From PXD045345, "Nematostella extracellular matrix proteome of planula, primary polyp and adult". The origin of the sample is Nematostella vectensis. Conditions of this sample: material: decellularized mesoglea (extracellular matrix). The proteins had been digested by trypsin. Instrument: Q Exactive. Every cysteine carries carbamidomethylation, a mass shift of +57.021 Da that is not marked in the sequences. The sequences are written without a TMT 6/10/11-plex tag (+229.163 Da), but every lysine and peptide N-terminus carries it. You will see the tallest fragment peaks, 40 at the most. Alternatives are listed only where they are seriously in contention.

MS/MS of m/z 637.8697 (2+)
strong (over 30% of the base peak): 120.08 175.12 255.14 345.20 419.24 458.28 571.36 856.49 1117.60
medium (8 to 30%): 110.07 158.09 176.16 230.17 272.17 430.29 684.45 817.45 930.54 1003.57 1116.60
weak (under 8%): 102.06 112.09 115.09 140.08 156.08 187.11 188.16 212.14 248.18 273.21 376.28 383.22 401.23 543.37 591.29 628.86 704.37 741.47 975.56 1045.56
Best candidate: DIILGDFPR - almost certain, 99%
Calculated mass: 1273.7233 Da
Explained intensity: 78%
Backbone bonds with an ion: 8 of 8
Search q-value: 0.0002
Neutral mass: 1273.725 Da
Residues the ladder does not order: none
Identified fragments: 175.12 is y_1, 272.17 is y_2, 419.24 is y_3, 591.29 is y_5, 704.37 is y_6, 817.45 is y_7, 930.54 is y_8, 345.20 is b_1, 458.28 is b_2, 571.36 is b_3, 684.45 is b_4, 741.47 is b_5, 856.49 is b_6, 158.09 is y_1-NH3, 255.14 is y_2-NH3, 401.23 is y_3-H2O, 430.29 is a_2, 543.37 is a_3, 628.86 is precursor-H2O²⁺, 112.09 is R-NH3 immonium, 120.08 is F immonium, 230.17 is whole tag